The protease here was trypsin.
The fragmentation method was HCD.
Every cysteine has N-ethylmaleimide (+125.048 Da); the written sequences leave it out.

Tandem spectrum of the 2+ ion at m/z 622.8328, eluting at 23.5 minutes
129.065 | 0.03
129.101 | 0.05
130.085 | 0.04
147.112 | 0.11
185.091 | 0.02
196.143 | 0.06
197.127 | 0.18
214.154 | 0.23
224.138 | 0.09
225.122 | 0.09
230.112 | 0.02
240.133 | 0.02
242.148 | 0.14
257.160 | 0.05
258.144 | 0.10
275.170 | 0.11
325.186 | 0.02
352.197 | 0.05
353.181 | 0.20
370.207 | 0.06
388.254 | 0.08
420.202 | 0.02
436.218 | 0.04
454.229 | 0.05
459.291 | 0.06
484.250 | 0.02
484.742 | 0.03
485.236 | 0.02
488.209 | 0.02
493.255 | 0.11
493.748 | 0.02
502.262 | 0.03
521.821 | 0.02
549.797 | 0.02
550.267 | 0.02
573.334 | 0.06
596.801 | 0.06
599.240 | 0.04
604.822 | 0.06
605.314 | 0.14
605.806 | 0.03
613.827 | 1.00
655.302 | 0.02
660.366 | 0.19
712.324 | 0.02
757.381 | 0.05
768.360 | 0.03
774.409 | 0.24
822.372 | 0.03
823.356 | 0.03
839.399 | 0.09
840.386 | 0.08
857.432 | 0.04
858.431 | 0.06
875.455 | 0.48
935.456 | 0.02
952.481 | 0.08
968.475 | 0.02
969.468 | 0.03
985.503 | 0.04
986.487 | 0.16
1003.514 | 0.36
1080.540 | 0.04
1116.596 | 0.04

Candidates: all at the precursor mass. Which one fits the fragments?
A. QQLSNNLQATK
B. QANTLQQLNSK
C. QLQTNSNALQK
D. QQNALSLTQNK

Option C: QLQTNSNALQK. Per candidate, the matched b and y ions number 4 for A, 2 for B, 13 for C and 2 for D.

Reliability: 99%
What each peak is:
y1: 147.112
y2: 275.170
y3: 388.254
y4: 459.291
y5: 573.334
y6: 660.366
y7: 774.409
y8: 875.455
y9: 1003.514
y9(2+): 502.262
y10: 1116.596
b2: 242.148
b3: 370.207
y1-18: 129.101
y1-17: 130.085
y2-18: 257.160
y2-17: 258.144
y7-17: 757.381
y8-17: 858.431
y9-18: 985.503
y9-17: 986.487
y9-18(2+): 493.255
y9-17(2+): 493.748
y10-18(2+): 549.797
b2-18: 224.138
b2-17: 225.122
b3-18: 352.197
b3-17: 353.181
b4-17: 454.229
b6-17: 655.302
b7-18: 768.360
b8-18: 839.399
b8-17: 840.386
b9-18: 952.481
b10-18: 1080.540
a2: 214.154
parent-18(2+): 613.827
QT internal: 230.112